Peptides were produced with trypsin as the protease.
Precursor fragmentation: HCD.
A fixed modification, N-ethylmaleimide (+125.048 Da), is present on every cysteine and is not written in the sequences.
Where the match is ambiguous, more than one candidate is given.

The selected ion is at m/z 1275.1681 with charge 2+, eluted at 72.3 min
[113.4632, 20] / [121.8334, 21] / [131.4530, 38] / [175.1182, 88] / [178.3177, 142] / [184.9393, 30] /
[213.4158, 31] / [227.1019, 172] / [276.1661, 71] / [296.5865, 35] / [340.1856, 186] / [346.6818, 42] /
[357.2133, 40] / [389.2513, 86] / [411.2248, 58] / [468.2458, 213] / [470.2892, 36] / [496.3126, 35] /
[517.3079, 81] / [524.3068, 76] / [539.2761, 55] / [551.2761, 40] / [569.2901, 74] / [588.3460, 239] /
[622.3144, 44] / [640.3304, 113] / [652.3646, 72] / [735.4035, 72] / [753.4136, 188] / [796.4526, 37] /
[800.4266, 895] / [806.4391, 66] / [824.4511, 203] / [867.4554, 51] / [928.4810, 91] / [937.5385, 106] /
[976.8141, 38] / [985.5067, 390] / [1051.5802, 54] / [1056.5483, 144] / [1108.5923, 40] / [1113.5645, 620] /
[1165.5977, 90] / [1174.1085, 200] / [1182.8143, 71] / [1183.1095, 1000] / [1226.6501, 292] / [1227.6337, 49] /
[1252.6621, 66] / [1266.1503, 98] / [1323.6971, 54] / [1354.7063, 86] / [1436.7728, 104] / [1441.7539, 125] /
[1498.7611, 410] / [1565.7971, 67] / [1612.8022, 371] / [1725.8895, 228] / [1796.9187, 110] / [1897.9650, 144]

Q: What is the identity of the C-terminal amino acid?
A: That is arginine (R).

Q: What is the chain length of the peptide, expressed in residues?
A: Length: 25 residues.

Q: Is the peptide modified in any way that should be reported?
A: No, there is none to report.

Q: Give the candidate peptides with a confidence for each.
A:
* AIPELQTALNGSQLGAGQPDAQLTR: 0.99

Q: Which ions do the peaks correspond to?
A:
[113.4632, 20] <?> / [121.8334, 21] <?> / [131.4530, 38] <?> / [175.1182, 88] <y1> / [178.3177, 142] <?> / [184.9393, 30] <?> /
[213.4158, 31] <?> / [227.1019, 172] <internal PE> / [276.1661, 71] <y2> / [296.5865, 35] <?> / [340.1856, 186] <internal IPE> / [346.6818, 42] <?> /
[357.2133, 40] <?> / [389.2513, 86] <y3> / [411.2248, 58] <b4> / [468.2458, 213] <internal PELQ> / [470.2892, 36] <?> / [496.3126, 35] <a5> /
[517.3079, 81] <y4> / [524.3068, 76] <b5> / [539.2761, 55] <?> / [551.2761, 40] <?> / [569.2901, 74] <internal PELQT> / [588.3460, 239] <y5> /
[622.3144, 44] <?> / [640.3304, 113] <internal PELQTA> / [652.3646, 72] <b6> / [735.4035, 72] <b7-H2O> / [753.4136, 188] <b7> / [796.4526, 37] <a8> /
[800.4266, 895] <y7> / [806.4391, 66] <b8-H2O> / [824.4511, 203] <b8> / [867.4554, 51] <?> / [928.4810, 91] <y8> / [937.5385, 106] <b9> /
[976.8141, 38] <?> / [985.5067, 390] <y9> / [1051.5802, 54] <b10> / [1056.5483, 144] <y10> / [1108.5923, 40] <b11> / [1113.5645, 620] <y11> /
[1165.5977, 90] <?> / [1174.1085, 200] <y23-H2O(2+)> / [1182.8143, 71] <?> / [1183.1095, 1000] <y23(2+)> / [1226.6501, 292] <y12> / [1227.6337, 49] <?> /
[1252.6621, 66] <?> / [1266.1503, 98] <parent-H2O(2+)> / [1323.6971, 54] <b13> / [1354.7063, 86] <y13> / [1436.7728, 104] <b14> / [1441.7539, 125] <y14> /
[1498.7611, 410] <y15> / [1565.7971, 67] <?> / [1612.8022, 371] <y16> / [1725.8895, 228] <y17> / [1796.9187, 110] <y18> / [1897.9650, 144] <y19>